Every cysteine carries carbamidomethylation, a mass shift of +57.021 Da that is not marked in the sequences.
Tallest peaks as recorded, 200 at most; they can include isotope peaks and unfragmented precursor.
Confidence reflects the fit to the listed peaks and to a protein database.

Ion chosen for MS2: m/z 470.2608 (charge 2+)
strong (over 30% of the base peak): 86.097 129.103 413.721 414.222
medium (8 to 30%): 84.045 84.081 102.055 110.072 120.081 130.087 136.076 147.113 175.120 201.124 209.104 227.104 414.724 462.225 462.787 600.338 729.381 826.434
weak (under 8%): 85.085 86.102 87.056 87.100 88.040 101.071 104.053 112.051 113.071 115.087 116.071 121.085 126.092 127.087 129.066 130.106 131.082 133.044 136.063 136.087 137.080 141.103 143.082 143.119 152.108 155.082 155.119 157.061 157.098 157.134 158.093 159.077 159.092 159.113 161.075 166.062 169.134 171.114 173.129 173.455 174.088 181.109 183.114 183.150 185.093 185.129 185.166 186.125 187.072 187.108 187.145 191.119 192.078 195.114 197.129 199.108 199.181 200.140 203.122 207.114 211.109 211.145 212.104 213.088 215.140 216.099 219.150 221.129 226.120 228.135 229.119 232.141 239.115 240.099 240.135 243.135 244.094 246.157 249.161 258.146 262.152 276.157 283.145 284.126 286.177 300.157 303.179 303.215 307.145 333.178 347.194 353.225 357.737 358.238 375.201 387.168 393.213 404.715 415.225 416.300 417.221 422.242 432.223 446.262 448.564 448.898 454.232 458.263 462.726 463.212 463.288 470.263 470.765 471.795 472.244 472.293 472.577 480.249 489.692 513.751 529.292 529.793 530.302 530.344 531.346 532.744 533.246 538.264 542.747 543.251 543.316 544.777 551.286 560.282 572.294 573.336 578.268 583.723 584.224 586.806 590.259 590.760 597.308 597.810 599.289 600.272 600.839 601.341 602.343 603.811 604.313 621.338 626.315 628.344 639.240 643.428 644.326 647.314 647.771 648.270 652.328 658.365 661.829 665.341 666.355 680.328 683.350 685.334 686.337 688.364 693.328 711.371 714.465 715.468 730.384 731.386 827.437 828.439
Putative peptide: IPEGPVAEK - near certain, 99%
Mods: none; Elemental formula: C42H70N10O14; Monoisotopic mass: 938.5073 Da; Precursor error: -0.3 ppm; Order not shown by the fragments: none
Peak assignments: 84.045 imm E-18; 84.081 imm K-17; 85.085 imm K-17 M+1; 86.097 imm L/I; 87.100 imm L/I M+1; 102.055 imm E; 129.103 y1-18; 130.087 y1-17; 130.106 y1-18 M+1; 147.113 y1; 183.150 a2; 211.145 b2; 258.146 y2-18; 276.157 y2; 284.126 int(PEG); 300.157 int(VAE); 347.194 y3; 404.715 y8-18^2; 413.721 y8^2; 414.222 y8^2 M+1; 414.724 y8^2 M+2; 415.225 y8^2 M+3; 446.262 y4; 470.263 precursor^2; 470.765 precursor^2 M+1; 480.249 int(PEGPV); 543.316 y5; 551.286 int(PEGPVA); 600.338 y6; 601.341 y6 M+1; 602.343 y6 M+2; 711.371 y7-18; 729.381 y7; 730.384 y7 M+1; 731.386 y7 M+2; 826.434 y8; 827.437 y8 M+1; 828.439 y8 M+2

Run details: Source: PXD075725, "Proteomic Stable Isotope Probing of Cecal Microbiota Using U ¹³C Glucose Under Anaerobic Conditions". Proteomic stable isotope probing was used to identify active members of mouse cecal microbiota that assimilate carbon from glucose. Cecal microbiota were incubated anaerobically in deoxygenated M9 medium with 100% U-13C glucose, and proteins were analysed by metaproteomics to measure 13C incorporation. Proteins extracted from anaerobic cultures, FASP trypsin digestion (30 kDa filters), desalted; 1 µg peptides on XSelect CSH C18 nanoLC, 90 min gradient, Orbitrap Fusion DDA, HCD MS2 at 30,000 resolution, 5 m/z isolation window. Sample details: organism: mouse cecal microbiota; treatment: 100% U-13C glucose labelling; medium: deoxygenated M9 medium with 0.3 g/L sodium thioglycolate; setting: anaerobic incubation. The peptides result from digestion with trypsin. MS2 spectra: HCD, acquired on Orbitrap Fusion Lumos.